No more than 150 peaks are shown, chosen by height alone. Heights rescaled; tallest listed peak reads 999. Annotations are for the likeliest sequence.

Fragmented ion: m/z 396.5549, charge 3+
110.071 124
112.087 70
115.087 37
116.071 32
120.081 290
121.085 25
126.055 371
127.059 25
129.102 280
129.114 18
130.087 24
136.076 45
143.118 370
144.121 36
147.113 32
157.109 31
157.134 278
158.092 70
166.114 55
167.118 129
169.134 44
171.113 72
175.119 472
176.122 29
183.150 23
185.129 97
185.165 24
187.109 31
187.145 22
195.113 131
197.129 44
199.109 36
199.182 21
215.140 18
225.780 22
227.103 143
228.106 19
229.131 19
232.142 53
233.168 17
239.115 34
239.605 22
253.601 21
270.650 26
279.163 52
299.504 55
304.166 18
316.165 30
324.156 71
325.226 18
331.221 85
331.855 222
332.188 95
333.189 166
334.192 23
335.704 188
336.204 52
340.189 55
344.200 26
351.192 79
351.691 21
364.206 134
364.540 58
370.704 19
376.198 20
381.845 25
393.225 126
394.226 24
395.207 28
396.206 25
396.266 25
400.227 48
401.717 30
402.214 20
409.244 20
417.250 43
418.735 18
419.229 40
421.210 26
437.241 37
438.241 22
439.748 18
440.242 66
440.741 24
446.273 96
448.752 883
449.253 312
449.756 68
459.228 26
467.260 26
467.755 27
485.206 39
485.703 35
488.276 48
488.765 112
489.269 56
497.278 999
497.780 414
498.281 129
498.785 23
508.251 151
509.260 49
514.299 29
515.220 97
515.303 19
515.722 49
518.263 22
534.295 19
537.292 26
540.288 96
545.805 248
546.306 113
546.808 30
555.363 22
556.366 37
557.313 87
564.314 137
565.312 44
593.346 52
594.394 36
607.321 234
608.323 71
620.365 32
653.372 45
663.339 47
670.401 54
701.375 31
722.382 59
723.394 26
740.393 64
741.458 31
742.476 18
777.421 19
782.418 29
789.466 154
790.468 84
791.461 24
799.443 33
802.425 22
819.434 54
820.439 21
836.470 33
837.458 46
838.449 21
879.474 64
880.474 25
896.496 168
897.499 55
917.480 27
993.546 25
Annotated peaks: 497.28 y8^2; 448.75 y7^2; 175.12 y1; 497.78 y8^2 isotope; 449.25 y7^2 isotope; 545.81 y9^2; 331.86 y8^3; 335.70 y5^2; 896.50 y7; 227.10 internal PE; 364.21 y9^3; 195.11 b2; 167.12 a2; 498.28 y8^2 2nd isotope; 546.31 y9^2 isotope; 488.77 y8-NH3^2; 540.29 y4-NH3; 332.19 y8^3 isotope; 557.31 y4; 331.22 y2; 324.16 internal PPE; 112.09 immonium R-NH3; 158.09 y1-NH3; 449.76 y7^2 2nd isotope; 440.24 y7-NH3^2; 879.47 y7-NH3; 722.38 internal PELPER; 364.54 y9^3 isotope; 489.27 y8-NH3^2 isotope; 897.50 y7 isotope; 166.11 y2^2; 299.50 y7^3; 340.19 internal PEL; 670.40 y5; 336.20 y5^2 isotope; 279.16 y4^2; 488.28 y8-H2O^2; 400.23 y6^2; 663.34 internal PPELPE; 653.37 y5-NH3; 437.24 internal PPEL; 199.11 internal PE-CO; 799.44 y6; 157.11 y1-H2O; 546.81 y9^2 2nd isotope; 176.12 y1 isotope; 782.42 y6-NH3; 270.65 y4-NH3^2; 537.29 y9-NH3^2; 421.21 internal PPPE; 993.55 y8; 880.47 y7-NH3 isotope; 440.74 y7-NH3^2 isotope; 498.79 y8^2 3rd isotope; 518.26 b5; 438.24 internal PPEL isotope; 228.11 internal PE isotope; 534.30 internal PPPEL; 129.11 immonium R; 439.75 y7-H2O^2
Best hit: PPPPELPERR (confident, 99%)
Mods: none; Molecular formula: C53H86N16O15; Calculated monoisotopic mass: 1186.6459 Da; Precursor mass error: -2.5 ppm; Cleavages seen: 8 of 9; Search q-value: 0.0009; Measured neutral mass: 1186.643 Da; Peptide ends: one end was not made by the enzyme; Stretches of unproven order: P7-E8

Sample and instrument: Sample organism: Triticum aestivum. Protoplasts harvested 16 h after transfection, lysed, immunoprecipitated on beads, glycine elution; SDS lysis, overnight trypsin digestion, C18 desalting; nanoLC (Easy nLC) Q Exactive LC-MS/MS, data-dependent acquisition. The sample: material: protoplasts; genotype: transient expression of TaSGT1-GFP; treatment: bait TaSGT1-GFP; time: 16 h after transfection; extract: immunoprecipitation eluate. The digest was prepared with trypsin. Spectra were acquired by HCD fragmentation.